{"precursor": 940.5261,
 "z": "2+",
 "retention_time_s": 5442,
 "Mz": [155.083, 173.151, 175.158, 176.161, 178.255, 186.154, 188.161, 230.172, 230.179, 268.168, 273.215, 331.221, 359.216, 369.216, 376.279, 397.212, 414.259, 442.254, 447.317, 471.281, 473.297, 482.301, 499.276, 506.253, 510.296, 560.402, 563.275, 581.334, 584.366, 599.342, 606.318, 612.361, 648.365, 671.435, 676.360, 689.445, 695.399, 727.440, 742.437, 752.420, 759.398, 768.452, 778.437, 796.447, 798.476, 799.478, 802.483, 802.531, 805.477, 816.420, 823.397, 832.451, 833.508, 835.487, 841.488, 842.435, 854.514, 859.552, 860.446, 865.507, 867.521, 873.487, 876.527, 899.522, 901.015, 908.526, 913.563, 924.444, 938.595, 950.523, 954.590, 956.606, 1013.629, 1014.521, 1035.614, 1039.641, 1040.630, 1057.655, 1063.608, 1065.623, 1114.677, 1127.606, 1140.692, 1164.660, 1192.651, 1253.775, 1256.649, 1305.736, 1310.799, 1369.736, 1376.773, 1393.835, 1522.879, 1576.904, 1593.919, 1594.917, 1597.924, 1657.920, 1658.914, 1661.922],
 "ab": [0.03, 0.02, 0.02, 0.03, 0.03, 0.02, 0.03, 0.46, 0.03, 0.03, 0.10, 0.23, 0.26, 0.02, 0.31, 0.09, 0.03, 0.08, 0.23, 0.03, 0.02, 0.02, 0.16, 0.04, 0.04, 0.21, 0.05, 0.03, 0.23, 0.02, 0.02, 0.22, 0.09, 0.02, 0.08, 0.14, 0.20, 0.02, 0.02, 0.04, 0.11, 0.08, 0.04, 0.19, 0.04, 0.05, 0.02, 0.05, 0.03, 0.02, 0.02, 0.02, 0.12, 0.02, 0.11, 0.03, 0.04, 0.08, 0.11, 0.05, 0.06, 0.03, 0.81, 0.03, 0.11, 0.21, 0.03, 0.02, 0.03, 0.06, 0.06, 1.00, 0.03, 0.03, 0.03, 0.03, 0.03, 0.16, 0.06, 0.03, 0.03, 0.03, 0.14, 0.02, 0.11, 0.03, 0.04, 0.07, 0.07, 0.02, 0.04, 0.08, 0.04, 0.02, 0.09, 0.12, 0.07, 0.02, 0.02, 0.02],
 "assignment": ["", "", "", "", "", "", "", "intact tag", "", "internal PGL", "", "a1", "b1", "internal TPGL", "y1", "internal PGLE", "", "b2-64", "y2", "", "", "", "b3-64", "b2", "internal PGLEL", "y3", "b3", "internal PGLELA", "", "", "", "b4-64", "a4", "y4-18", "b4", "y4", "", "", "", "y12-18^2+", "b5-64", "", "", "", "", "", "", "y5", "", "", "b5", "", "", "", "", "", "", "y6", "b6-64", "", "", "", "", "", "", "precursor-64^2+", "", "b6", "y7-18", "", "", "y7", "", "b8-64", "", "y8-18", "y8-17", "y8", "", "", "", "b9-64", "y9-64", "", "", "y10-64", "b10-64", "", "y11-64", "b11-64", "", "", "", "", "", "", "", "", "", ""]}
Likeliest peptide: [TMT6plex]-EM[Oxidation]GLM[Oxidation]TPGLELAK[TMT6plex]
Estimated probability: 99%
Chemical formula: C76[13C]8H144N16[15N]2O25S2; Precursor error: +9.4 ppm; Backbone bonds with an ion: 12 of 12; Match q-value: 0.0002; From protein: 6-phosphogluconate dehydrogenase NAD-binding (Dhaf_1318, B8G256); Order not shown by the fragments: none

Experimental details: The sample was sourced from Desulfitobacterium hafniense DCB-2. enzyme=trypsin. The mass spectrometer used was Orbitrap Fusion Lumos, with HCD as the fragmentation method.